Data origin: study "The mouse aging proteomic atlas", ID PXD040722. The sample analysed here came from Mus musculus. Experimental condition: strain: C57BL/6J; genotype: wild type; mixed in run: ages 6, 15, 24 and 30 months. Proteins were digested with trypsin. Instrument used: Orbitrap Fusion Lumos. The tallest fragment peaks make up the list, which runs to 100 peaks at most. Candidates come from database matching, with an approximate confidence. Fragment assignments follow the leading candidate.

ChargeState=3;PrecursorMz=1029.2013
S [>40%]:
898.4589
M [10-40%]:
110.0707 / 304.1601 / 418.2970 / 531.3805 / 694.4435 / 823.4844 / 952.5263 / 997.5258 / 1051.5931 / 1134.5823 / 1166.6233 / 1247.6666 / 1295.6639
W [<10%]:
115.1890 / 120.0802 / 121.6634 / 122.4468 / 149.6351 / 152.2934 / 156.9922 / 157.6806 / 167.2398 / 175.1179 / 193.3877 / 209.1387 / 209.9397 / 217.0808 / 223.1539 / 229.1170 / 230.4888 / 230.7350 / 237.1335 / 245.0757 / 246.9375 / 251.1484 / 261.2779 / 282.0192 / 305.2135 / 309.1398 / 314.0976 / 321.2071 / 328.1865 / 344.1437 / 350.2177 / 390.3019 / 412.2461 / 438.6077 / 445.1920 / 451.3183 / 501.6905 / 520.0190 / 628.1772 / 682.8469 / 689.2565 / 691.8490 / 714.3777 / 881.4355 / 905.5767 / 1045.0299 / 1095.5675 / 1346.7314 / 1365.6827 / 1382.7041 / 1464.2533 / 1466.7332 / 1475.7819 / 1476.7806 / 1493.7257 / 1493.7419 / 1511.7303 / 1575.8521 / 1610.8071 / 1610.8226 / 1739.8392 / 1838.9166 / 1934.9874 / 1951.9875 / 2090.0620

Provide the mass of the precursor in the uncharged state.
The calculation (m/z − 1.00728) × 3 returns 3084.582 Da.

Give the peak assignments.
110.0707 [imm(H)]; 175.1179 [y1]; 209.1387 [int(HV-CO)]; 217.0808 [int(ES)]; 223.1539 [int(IH-CO)]; 229.1170 [int(EV)]; 237.1335 [int(HV)]; 245.0757 [int(DE)]; 251.1484 [int(IH)]; 304.1601 [y2]; 305.2135 [whole tag]; 328.1865 [int(VEV)]; 344.1437 [int(EVD)]; 350.2177 [int(VIH)]; 390.3019 [a1]; 418.2970 [b1]; 445.1920 [int(ESEV)]; 531.3805 [b2]; 694.4435 [b3]; 714.3777 [y6]; 823.4844 [b4]; 881.4355 [y8-NH3]; 898.4589 [y8]; 952.5263 [b5]; 997.5258 [y9]; 1045.0299 [b15++]; 1051.5931 [b6]; 1134.5823 [y10]; 1166.6233 [b7]; 1247.6666 [y11]; 1295.6639 [b8]; 1346.7314 [y12]; 1382.7041 [b9]; 1475.7819 [y13]; 1493.7257 [b10-H2O]; 1511.7303 [b10]; 1610.8071 [b11]; 1739.8392 [b12]; 1838.9166 [b13]; 1951.9875 [b14]

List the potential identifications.
[+304.2071]-ILYEEVDESEVEVIHVPSPALEER
Estimated confidence: 0.99

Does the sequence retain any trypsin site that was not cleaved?
No site was missed.

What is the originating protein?
Dipeptidyl peptidase 9 (Dpp9, Q8BVG4), residues 274 to 297.

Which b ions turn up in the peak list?
b1, b2, b3, b4, b5, b6, b7, b8, b9, b10, b11, b12, b13, b14 and b15.